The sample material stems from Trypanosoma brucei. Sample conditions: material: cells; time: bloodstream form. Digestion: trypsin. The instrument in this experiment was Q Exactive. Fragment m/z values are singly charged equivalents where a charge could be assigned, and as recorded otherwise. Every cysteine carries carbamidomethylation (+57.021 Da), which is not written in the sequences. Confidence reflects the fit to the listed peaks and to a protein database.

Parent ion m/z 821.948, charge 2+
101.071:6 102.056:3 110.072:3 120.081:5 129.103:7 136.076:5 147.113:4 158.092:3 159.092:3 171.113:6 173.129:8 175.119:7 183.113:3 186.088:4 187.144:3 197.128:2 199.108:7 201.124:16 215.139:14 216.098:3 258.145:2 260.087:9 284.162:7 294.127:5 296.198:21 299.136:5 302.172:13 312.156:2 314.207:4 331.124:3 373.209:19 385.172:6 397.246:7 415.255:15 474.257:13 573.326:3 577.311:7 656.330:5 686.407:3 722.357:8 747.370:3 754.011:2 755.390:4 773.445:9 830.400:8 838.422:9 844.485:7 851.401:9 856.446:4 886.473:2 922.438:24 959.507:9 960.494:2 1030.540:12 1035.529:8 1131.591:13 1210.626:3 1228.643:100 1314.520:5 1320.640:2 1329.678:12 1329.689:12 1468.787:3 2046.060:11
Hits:
- LSITPTADASLVTPEK: 99%
Intensity explained: 64%
Bond coverage: 13 of 15
Organism: Trypanosoma brucei
Marked peaks:
101.071 6 ?
102.056 3 imm(E)
110.072 3 ?
120.081 5 ?
129.103 7 y1-18
136.076 5 ?
147.113 4 y1
158.092 3 ?
159.092 3 ?
171.113 6 internal TP-28
173.129 8 a2
175.119 7 ?
183.113 3 b2-18
186.088 4 ?
187.144 3 internal IT-28
197.128 2 internal IT-18
199.108 7 internal TP
201.124 16 b2
215.139 14 internal IT
216.098 3 ?
258.145 2 y2-18
260.087 9 ?
284.162 7 internal SIT-18
294.127 5 ?
296.198 21 b3-18
299.136 5 ?
302.172 13 internal SIT
312.156 2 ?
314.207 4 b3
331.124 3 ?
373.209 19 y3
385.172 6 internal PTAD
397.246 7 b4-18
415.255 15 b4
474.257 13 y4
573.326 3 y5
577.311 7 ?
656.330 5 ?
686.407 3 y6
722.357 8 ?
747.370 3 ?
754.011 2 ?
755.390 4 ?
773.445 9 y7
830.400 8 ?
838.422 9 ?
844.485 7 y8
851.401 9 ?
856.446 4 ?
886.473 2 ?
922.438 24 ?
959.507 9 y9
960.494 2 ?
1030.540 12 y10
1035.529 8 ?
1131.591 13 y11
1210.626 3 y12-18
1228.643 100 y12
1314.520 5 ?
1320.640 2 ?
1329.678 12 ?
1329.689 12 y13
1468.787 3 ?
2046.060 11 ?